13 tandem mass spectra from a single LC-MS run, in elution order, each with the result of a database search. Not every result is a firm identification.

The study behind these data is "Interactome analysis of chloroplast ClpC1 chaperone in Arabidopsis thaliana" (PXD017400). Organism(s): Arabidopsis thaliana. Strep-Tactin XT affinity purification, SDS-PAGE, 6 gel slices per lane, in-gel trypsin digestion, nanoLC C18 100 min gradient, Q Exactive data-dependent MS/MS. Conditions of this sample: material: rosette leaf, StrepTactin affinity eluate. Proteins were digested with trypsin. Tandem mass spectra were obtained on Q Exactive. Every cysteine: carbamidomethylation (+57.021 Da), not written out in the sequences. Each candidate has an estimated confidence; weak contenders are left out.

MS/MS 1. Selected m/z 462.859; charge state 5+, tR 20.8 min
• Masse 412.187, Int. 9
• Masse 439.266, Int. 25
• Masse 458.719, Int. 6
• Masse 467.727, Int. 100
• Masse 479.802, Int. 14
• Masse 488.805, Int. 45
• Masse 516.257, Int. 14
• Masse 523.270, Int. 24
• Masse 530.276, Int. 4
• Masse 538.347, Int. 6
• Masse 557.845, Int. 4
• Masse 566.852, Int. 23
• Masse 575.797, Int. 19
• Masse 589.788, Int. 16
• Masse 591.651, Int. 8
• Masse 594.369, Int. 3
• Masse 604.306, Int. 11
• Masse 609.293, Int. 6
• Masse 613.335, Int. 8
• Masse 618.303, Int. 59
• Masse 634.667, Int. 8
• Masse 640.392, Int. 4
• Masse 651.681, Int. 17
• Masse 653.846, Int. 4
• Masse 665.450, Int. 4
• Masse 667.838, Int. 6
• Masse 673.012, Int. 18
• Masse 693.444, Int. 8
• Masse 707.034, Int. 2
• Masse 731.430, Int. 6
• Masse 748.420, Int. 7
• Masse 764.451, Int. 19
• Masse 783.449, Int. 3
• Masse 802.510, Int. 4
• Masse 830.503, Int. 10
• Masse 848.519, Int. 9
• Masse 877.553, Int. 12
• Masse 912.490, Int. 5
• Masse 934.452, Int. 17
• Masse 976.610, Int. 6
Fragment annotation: 764.451 is y6, 877.553 is y7 +I, 439.266 is y7²⁺, 976.610 is y8 +V, 488.805 is y8²⁺, 538.347 is y9²⁺ +V, 566.852 is y10²⁺ +G, 640.392 is y11²⁺ +F, 523.270 is b5, 934.452 is b9, 467.727 is b9²⁺, 516.257 is b10²⁺ +P, 589.788 is b11²⁺ +F, 618.303 is b12²⁺ +G, 667.838 is b13²⁺ +V, 458.719 is b9-H2O²⁺, 609.293 is b12-H2O²⁺, 412.187 is int PQEG
Sequence: AGTRHPQEGPFGVVINRPLHK - 90%
Calculated monoisotopic mass: 2309.2505 Da; Intensity explained: 69%; Order taken from the database: A1-H5, P6-G9, N16-K21

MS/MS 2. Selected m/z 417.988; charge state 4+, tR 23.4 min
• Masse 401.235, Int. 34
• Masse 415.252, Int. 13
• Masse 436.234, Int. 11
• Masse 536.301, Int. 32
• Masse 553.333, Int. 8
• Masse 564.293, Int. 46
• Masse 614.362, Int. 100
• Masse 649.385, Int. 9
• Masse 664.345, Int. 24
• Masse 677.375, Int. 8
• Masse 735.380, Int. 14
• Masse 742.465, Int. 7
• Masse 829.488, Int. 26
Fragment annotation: 614.362 is y5, 742.465 is y6 +K, 829.488 is y7 +S, 415.252 is y7²⁺, 401.235 is b3 +RPF, 564.293 is b4 +Y, 677.375 is b5 +L, 536.301 is a4, 649.385 is a5
Sequence: RPFYLYSKPQITR - 99%
Calculated monoisotopic mass: 1667.9148 Da; Intensity explained: 83%; Order taken from the database: R1-F3, P9-R13

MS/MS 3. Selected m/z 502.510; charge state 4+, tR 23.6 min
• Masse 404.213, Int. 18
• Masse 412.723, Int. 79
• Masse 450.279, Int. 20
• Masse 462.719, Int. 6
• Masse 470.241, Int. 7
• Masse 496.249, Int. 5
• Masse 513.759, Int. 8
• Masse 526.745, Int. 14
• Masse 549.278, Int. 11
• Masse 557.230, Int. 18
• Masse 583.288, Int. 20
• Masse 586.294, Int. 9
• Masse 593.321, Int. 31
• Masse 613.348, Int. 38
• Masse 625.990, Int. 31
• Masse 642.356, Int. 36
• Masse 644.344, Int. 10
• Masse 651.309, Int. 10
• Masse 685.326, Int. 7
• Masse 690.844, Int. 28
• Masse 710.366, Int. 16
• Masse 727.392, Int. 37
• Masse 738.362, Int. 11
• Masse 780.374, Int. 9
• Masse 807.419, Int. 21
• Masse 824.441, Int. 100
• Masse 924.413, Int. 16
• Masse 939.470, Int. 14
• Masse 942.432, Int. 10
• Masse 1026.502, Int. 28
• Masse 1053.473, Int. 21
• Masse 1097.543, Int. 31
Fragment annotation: 450.279 is y3 +FKR, 613.348 is y4 +Y, 727.392 is y5 +N, 824.441 is y6 +P, 412.723 is y6²⁺, 939.470 is y7 +D, 470.241 is y7²⁺, 1026.502 is y8 +S, 513.759 is y8²⁺, 1097.543 is y9 +A, 549.278 is y9²⁺, 690.844 is y11²⁺ +PW, 710.366 is y5-NH3, 807.419 is y6-NH3, 404.213 is y6-NH3²⁺, 583.288 is b10-H2O²⁺
Sequence: IQQEKPWASDPNYFKR - 99%
Calculated monoisotopic mass: 2006.0010 Da; Intensity explained: 66%; Order taken from the database: I1-K5, P6-W7, F14-R16

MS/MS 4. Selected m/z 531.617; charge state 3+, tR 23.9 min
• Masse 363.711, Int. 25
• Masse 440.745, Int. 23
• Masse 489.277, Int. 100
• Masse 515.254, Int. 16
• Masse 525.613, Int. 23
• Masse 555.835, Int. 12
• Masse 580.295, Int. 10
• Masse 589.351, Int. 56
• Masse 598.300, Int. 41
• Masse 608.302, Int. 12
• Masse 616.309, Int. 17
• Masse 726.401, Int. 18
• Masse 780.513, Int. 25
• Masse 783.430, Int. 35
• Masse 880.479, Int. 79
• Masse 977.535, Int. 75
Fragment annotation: 589.351 is y5, 726.401 is y6 +H, 363.711 is y6²⁺, 783.430 is y7 +G, 880.479 is y8 +P, 440.745 is y8²⁺, 977.535 is y9 +P, 489.277 is y9²⁺, 515.254 is b4, 616.309 is b5 +T, 598.300 is b5-H2O, 525.613 is parent-H2O³⁺
Sequence: HTYITPPGHGFLPR - 90%
Calculated monoisotopic mass: 1591.8259 Da; Intensity explained: 90%; Order taken from the database: H1-I4, G10-R14

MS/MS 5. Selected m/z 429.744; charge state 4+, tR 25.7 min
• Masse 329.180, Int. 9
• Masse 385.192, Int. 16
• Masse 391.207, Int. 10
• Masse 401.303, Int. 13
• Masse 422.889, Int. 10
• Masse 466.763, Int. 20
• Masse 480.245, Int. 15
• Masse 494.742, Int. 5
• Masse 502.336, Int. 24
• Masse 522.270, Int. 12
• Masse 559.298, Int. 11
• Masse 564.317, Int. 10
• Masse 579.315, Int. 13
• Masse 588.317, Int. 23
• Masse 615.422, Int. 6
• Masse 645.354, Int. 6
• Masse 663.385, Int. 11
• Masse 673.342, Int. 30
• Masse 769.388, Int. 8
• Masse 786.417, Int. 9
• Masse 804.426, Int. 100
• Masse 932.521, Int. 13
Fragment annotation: 480.245 is y4, 579.315 is y5 +V, 804.426 is y7 +PQ, 932.521 is y8 +K, 466.763 is y8²⁺, 588.317 is y10²⁺ +GW, 329.180 is b3 +AKE, 786.417 is y7-H2O
Sequence: AKEVLGWKPQVGFEK - 90%
Calculated monoisotopic mass: 1714.9406 Da; Intensity explained: 54%; Order taken from the database: A1-E3, V4-L5, G6-W7, P9-Q10, G12-K15

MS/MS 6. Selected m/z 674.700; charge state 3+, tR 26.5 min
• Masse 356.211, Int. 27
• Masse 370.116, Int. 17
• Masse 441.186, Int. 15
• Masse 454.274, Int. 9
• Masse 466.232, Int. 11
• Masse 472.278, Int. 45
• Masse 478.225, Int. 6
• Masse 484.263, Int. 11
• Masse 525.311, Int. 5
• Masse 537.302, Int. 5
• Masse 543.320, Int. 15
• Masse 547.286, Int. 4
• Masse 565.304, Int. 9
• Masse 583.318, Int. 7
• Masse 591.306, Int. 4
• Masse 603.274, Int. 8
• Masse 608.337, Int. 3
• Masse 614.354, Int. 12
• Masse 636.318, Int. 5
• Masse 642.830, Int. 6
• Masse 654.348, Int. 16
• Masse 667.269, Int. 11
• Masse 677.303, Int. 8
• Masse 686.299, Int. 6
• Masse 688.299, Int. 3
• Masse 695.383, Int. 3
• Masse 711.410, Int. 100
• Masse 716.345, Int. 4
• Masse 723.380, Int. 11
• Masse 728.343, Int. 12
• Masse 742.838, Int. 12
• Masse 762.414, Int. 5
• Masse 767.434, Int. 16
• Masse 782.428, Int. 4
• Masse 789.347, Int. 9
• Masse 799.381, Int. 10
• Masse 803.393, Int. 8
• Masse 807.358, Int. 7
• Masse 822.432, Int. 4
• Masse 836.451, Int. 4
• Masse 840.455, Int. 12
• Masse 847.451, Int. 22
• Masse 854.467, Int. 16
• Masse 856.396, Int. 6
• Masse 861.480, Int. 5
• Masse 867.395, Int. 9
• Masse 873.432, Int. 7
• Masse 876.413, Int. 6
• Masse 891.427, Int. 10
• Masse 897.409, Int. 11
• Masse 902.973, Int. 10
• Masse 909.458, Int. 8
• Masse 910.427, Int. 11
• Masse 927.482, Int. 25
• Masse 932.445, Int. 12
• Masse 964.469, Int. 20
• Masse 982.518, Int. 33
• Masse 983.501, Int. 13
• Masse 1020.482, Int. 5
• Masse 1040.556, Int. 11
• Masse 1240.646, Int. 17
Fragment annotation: 472.278 is y4, 543.320 is y5 +A, 614.354 is y6 +A, 711.410 is y7 +P, 356.211 is y7²⁺, 840.455 is y8 +E, 927.482 is y9 +S, 1040.556 is y10 +L, 1240.646 is y12 +AE, 847.451 is y16²⁺, 565.304 is y16³⁺, 782.428 is b7, 982.518 is b9 +AE, 454.274 is y4-H2O, 525.311 is y5-H2O, 822.432 is y8-H2O, 909.458 is y9-H2O, 902.973 is y17-NH3²⁺, 836.451 is b8-NH3, 583.318 is b11-NH3²⁺, 466.232 is int PAAPE, 654.348 is int PEKVAE
Sequence: SLQPEKVAELSEPAAPEVK - 99%
Calculated monoisotopic mass: 2021.0681 Da; Intensity explained: 54%; Order taken from the database: S1-Q3, P4-V7, A8-E9, P16-K19

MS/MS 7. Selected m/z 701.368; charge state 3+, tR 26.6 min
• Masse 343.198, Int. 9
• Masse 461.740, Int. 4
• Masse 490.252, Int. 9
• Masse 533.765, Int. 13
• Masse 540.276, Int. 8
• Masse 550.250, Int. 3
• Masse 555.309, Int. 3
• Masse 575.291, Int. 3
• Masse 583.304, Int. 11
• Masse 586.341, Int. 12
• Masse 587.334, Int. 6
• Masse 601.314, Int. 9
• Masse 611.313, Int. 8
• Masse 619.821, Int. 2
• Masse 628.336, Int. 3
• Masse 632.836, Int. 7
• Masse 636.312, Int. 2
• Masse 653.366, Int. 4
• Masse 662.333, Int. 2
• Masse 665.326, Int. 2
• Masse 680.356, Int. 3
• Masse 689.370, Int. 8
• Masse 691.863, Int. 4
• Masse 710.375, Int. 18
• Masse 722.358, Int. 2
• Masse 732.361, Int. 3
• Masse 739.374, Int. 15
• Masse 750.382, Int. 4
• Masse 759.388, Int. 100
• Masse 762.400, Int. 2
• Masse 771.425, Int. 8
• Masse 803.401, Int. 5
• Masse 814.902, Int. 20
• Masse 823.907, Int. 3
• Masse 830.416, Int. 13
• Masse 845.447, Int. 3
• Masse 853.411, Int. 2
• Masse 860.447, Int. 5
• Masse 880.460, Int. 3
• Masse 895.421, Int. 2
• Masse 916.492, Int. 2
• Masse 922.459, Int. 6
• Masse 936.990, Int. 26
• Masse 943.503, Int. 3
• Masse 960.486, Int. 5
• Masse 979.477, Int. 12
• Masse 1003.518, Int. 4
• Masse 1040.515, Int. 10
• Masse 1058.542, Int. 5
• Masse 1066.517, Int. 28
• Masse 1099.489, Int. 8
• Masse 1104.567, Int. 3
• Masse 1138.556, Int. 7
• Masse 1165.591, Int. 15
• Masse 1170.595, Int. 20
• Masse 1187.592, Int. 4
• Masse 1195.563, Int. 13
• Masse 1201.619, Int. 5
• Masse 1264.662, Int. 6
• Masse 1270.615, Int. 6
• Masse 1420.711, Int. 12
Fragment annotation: 680.356 is y6, 1138.556 is y12, 1195.563 is y13 +G, 662.333 is y14²⁺ +K, 1420.711 is y15 +P, 759.388 is y16²⁺ +P, 823.907 is y17²⁺ +E, 880.460 is y18²⁺ +L, 936.990 is y19²⁺ +L, 343.198 is b3 +TQL, 750.382 is y16-H2O²⁺, 814.902 is y17-H2O²⁺, 762.400 is b7-NH3
Sequence: TQLLEPPKGASGGGEGFEVTK - 90%
Calculated monoisotopic mass: 2101.0691 Da; Intensity explained: 37%; Order taken from the database: T1-Q2, A10-E15, G16-K21

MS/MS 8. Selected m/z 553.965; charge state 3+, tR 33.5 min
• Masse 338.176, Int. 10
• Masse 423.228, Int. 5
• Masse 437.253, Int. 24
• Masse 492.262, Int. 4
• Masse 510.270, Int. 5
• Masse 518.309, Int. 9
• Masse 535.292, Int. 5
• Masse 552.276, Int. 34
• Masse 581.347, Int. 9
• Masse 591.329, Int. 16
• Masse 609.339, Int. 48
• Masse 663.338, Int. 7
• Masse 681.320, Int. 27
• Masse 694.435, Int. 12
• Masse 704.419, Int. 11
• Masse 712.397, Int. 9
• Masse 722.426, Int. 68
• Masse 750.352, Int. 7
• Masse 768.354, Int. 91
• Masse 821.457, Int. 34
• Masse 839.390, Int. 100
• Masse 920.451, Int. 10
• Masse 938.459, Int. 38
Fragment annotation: 437.253 is y3 +VYR, 552.276 is y4 +D, 681.320 is y5 +E, 768.354 is y6 +S, 839.390 is y7 +A, 938.459 is y8 +V, 510.270 is b4, 609.339 is b5 +V, 722.426 is b6 +I, 920.451 is y8-H2O, 492.262 is b4-H2O, 591.329 is b5-H2O, 704.419 is b6-H2O, 581.347 is a5
Sequence: KFFSVIVASEDVYR - 99%
Calculated monoisotopic mass: 1658.8668 Da; Intensity explained: 83%; Order taken from the database: K1-S4, V12-R14

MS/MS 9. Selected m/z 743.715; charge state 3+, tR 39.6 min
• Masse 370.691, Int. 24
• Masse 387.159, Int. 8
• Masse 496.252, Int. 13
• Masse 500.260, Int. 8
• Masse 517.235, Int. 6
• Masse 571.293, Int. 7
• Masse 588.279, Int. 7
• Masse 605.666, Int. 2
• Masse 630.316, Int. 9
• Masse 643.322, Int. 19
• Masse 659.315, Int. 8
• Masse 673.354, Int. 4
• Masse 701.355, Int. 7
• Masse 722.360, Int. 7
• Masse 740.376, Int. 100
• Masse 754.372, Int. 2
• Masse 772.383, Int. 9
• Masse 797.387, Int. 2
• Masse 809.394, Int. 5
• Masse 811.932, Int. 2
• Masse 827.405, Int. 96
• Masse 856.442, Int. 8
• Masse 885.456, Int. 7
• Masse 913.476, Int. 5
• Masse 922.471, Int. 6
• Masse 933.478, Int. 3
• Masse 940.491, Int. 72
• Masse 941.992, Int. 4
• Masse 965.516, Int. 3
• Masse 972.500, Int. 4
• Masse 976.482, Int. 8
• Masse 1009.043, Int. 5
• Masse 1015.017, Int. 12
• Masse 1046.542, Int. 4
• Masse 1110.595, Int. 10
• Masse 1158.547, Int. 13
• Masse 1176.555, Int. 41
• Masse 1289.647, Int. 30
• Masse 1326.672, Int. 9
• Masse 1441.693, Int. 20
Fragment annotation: 496.252 is y4, 643.322 is y5 +F, 740.376 is y6 +P, 370.691 is y6²⁺, 827.405 is y7 +S, 940.491 is y8 +L, 1110.595 is y10 +GI, 1326.672 is y12 +ES, 1441.693 is y13 +D, 856.442 is y16²⁺ +AAK, 1015.017 is y19²⁺ +FGL, 1176.555 is b12, 1289.647 is b13 +I, 722.360 is y6-H2O, 809.394 is y7-H2O, 922.471 is y8-H2O, 571.293 is b6-H2O, 885.456 is b9-H2O, 1158.547 is b12-H2O
Sequence: EAFGLAAKDESGILSPFSFSR - 99%
Calculated monoisotopic mass: 2228.1113 Da; Intensity explained: 82%; Order taken from the database: E1-A2, F3-L5, A6-K8, E10-S11, S18-R21

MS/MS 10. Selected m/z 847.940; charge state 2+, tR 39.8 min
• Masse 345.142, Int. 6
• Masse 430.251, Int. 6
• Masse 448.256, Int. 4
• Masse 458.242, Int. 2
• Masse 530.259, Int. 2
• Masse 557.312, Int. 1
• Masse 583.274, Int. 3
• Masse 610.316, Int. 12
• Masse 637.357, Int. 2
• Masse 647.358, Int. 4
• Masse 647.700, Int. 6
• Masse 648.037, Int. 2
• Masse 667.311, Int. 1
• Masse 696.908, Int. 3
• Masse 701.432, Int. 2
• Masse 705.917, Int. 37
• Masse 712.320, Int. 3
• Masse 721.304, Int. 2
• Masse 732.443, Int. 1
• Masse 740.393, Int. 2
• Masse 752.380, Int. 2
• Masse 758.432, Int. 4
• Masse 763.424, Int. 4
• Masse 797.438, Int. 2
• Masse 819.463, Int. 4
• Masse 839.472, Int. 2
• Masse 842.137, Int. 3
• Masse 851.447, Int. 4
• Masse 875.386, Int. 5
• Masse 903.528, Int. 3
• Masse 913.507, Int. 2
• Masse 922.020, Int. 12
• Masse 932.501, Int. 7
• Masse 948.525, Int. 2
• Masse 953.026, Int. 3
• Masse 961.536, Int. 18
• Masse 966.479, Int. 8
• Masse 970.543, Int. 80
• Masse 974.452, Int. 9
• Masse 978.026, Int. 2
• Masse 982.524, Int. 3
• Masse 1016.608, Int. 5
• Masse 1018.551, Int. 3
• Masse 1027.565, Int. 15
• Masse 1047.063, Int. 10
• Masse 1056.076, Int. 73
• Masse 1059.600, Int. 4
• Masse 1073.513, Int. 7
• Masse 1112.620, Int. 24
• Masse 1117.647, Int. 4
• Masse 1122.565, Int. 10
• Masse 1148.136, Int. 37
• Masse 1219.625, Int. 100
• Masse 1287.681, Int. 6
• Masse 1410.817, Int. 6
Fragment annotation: 637.357 is y5, 752.380 is y6 +D, 851.447 is y7 +V, 966.479 is y8 +D, 1122.565 is y10 +GV, 1219.625 is y11 +P, 610.316 is y11²⁺, 458.242 is b5-H2O, 583.274 is int PGVDVD
Sequence: AGFSLPGVDVDEYVVK - 90%
Calculated monoisotopic mass: 1693.8563 Da; Intensity explained: 25%; Order taken from the database: A1-L5, G7-V8, E12-K16

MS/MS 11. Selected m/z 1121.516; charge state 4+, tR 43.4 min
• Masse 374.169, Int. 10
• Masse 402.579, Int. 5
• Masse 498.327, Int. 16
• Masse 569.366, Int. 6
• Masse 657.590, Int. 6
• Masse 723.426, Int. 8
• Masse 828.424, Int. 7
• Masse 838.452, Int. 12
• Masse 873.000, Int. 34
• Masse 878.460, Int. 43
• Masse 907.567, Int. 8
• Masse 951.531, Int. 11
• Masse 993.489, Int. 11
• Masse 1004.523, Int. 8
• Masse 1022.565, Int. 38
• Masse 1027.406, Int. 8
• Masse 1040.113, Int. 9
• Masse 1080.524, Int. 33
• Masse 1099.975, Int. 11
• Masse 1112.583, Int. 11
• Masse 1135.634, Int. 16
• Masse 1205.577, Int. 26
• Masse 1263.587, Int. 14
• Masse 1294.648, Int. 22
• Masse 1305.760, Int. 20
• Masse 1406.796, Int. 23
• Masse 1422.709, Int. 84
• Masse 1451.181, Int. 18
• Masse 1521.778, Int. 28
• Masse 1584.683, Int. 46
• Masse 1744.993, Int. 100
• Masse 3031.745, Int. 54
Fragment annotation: 878.460 is y7, 993.489 is y8 +D, 1080.524 is y9 +S, 1294.648 is y11 +TL, 1422.709 is y13 +GA, 1521.778 is y14 +V, 1004.523 is y18²⁺, 1205.577 is y22²⁺, 1584.683 is b14, 374.169 is int EPF
Sequence: LIDTDGDYHIDPNDPNYDSGEEPFELVGATLSDPLDDYKK - 60%; other - 40%

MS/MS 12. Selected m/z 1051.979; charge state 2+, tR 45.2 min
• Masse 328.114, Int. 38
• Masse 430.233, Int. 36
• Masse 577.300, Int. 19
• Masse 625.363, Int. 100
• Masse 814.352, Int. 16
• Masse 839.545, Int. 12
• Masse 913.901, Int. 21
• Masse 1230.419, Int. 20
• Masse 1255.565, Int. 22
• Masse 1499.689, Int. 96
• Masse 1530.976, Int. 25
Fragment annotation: 430.233 is y4, 577.300 is y5 +F, 1255.565 is y10, 1499.689 is y12 +PF, 913.901 is y15²⁺ +PDD, 328.114 is int PDD
Sequence: YLPDDPFLECFEFPDAK - 90%
Calculated monoisotopic mass: 2101.9343 Da; Intensity explained: 57%; Order taken from the database: Y1-L2, P3-D5, P6-F7, L8-E12, P14-K17

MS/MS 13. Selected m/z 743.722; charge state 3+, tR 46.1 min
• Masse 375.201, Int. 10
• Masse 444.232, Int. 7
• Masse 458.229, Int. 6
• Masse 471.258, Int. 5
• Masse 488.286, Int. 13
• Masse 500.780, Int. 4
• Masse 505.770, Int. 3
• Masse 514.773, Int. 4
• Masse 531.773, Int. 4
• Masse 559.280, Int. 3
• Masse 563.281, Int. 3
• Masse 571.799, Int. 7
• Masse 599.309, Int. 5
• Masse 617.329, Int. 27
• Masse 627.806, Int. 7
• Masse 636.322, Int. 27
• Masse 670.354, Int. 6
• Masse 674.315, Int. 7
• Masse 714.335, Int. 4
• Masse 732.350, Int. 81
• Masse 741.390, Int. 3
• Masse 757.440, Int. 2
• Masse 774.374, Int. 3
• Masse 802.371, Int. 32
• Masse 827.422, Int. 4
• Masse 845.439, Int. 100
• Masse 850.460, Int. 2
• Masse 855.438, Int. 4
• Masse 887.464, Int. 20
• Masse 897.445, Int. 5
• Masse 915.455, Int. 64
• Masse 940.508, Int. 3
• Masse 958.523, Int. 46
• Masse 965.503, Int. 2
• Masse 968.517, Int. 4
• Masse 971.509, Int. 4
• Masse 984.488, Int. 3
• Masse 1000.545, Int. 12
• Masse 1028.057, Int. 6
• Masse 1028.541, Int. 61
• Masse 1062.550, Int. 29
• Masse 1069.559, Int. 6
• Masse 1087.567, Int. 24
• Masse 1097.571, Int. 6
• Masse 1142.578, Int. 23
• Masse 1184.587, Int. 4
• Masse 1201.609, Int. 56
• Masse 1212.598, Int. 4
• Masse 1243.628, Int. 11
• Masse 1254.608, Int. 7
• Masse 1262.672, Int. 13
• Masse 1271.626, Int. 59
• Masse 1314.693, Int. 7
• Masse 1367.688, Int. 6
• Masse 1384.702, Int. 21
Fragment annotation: 375.201 is y3 +AER, 488.286 is y4 +I, 617.329 is y5 +E, 732.350 is y6 +D, 845.439 is y7 +L, 958.523 is y8 +L, 1087.567 is y9 +E, 1201.609 is y10 +N, 1314.693 is y11 +L, 971.509 is y16²⁺, 1028.057 is y17²⁺ +I, 559.280 is b5, 674.315 is b6 +D, 802.371 is b7 +Q, 915.455 is b8 +L, 458.229 is b8²⁺, 1028.541 is b9 +L, 514.773 is b9²⁺, 1142.578 is b10 +N, 571.799 is b10²⁺, 1271.626 is b11 +E, 636.322 is b11²⁺, 1384.702 is b12 +L, 471.258 is y4-NH3, 599.309 is y5-H2O, 714.335 is y6-H2O, 827.422 is y7-H2O, 940.508 is y8-H2O, 1069.559 is y9-H2O, 1184.587 is y10-NH3, 1062.550 is y18-H2O²⁺, 897.445 is b8-H2O, 505.770 is b9-H2O²⁺, 563.281 is b10-NH3²⁺, 1254.608 is b11-NH3, 627.806 is b11-NH3²⁺, 1367.688 is b12-NH3, 774.374 is a7, 887.464 is a8, 1000.545 is a9, 1243.628 is a11
Sequence: SSIDRDQLLNELLDEIAER - 99%
Calculated monoisotopic mass: 2228.1285 Da; Intensity explained: 93%; Order taken from the database: D4-R5, A17-R19